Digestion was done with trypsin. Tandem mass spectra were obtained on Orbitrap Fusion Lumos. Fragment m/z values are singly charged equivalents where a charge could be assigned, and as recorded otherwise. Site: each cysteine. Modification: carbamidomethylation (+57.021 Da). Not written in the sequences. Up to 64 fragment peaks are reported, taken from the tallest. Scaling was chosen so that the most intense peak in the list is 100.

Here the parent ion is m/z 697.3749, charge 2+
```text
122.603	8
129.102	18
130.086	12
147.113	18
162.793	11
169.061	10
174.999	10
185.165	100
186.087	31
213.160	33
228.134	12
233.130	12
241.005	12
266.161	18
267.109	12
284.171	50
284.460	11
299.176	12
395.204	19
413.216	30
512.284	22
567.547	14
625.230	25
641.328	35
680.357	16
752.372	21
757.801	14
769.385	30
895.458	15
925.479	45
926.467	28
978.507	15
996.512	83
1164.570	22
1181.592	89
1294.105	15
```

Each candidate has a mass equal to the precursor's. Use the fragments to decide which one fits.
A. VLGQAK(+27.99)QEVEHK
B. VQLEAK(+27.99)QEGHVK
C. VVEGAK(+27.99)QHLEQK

Select A (VLGQAK(+27.99)QEVEHK). b and y ions matched in the spectrum: 10 for A, 2 for B and 1 for C.

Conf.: probable
Interpreted peaks: 129.102 [y1-H2O], 130.086 [y1-NH3], 147.113 [y1], 185.165 [a2], 186.087 [int. GQ], 213.160 [b2], 228.134 [int. AK(+27.99)], 266.161 [y2-H2O], 267.109 [int. EH], 284.171 [y2], 395.204 [y3-H2O], 413.216 [y3], 512.284 [y4], 641.328 [y5], 769.385 [y6], 925.479 [y7], 978.507 [y8-H2O], 996.512 [y8], 1164.570 [y10-NH3], 1181.592 [y10]